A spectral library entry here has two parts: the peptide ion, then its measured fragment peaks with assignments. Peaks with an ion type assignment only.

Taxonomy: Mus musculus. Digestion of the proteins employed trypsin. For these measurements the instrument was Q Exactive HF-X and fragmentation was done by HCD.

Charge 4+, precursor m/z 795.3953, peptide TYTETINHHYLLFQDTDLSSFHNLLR
237.123 : 999 [a2+], 973.518 : 372 [y8+], 886.487 : 208 [y7+], 265.118 : 199 [b2+]
652.391 : 159 [y5+], 1417.702 : 131 [y12+], 515.331 : 130 [y4+], 1086.608 : 130 [y9+]
1201.626 : 122 [y10+], 847.421 : 119 [y14++ 13C], 1302.682 : 118 [y11+], 687.332 : 111 [b11++]
846.921 : 92 [y14++], 543.804 : 72 [y9++], 1545.759 : 60 [y13+], 487.266 : 59 [y8++]
288.202 : 55 [y2+], 326.698 : 45 [y5++], 1692.826 : 43 [y14+], 401.286 : 36 [y3+]
443.747 : 36 [y7++], 1528.739 : 31 [y13-NH3+], 1457.730 : 29 [y24++], 1400.672 : 26 [y12-NH3+]
Confidence in the match: 99%

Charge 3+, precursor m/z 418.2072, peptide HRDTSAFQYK
129.102 : 999 [y1-H2O+], 147.113 : 711 [y1+], 110.072 : 602 [imm. H], 120.081 : 594 [imm. F]
136.076 : 548 [imm. Y], 668.312 : 135 [b6+], 310.176 : 111 [y2+], 334.659 : 107 [b6++]
815.384 : 96 [b7+], 205.100 : 88 [b3++], 585.302 : 47 [y4+], 656.337 : 35 [y5+]
943.439 : 31 [b8+]
Confidence in the match: 99%

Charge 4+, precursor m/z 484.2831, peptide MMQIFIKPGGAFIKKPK
244.165 : 999 [y2+], 521.824 : 890 [y10++], 1042.639 : 818 [y10+], 235.093 : 579 [a2+]
585.873 : 424 [y11++], 372.260 : 346 [y3+], 715.948 : 327 [y13++], 772.489 : 269 [y14++]
391.146 : 186 [b3+], 945.592 : 156 [y9+], 380.757 : 104 [y6++], 828.008 : 71 [y15-NH3++]
1170.734 : 59 [y11+]
Confidence in the match: 99%

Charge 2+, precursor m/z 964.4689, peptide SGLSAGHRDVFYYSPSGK
388.219 : 999 [y4+], 475.251 : 435 [y5+], 1540.716 : 307 [b14+], 1453.686 : 260 [b13+]
204.134 : 187 [y2+], 1522.715 : 181 [b14-H2O+], 1290.621 : 180 [b12+], 638.313 : 175 [y6+]
1512.727 : 155 [y13+], 370.208 : 140 [y4-H2O+], 1127.557 : 137 [b11+], 770.861 : 134 [b14++]
801.377 : 127 [y7+], 761.856 : 110 [b14-H2O++], 291.166 : 107 [y3+], 645.816 : 105 [b12++]
881.424 : 88 [b9+], 564.285 : 81 [b11++], 147.112 : 62 [y1+], 457.238 : 57 [y5-H2O+]
185.092 : 55 [internal SP], 136.076 : 50 [imm. Y], 186.124 : 46 [y2-H2O+], 242.113 : 41 [internal PSG]
273.154 : 33 [y3-H2O+], 157.097 : 30 [internal SP-CO], 1111.535 : 27 [b11-NH3+ 13C], 1110.533 : 23 [b11-NH3+]
1781.809 : 23 [b17+], 490.752 : 19 [b10++]
Confidence in the match: 99%

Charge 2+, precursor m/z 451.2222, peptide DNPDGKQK
84.081 : 999 [imm. K-NH3], 129.103 : 841 [y1-H2O+], 672.367 : 808 [y6+], 336.688 : 796 [y6++]
70.066 : 745 [imm. P], 230.078 : 512 [b2+], 88.040 : 403 [a1+], 213.051 : 329 [b2-NH3+]
147.113 : 237 [y1+], 212.067 : 212 [b2-H2O+], 202.083 : 208 [a2+], 460.288 : 175 [y4+]
575.318 : 162 [y5+], 398.205 : 135 [internal PDGK]
Confidence in the match: 99%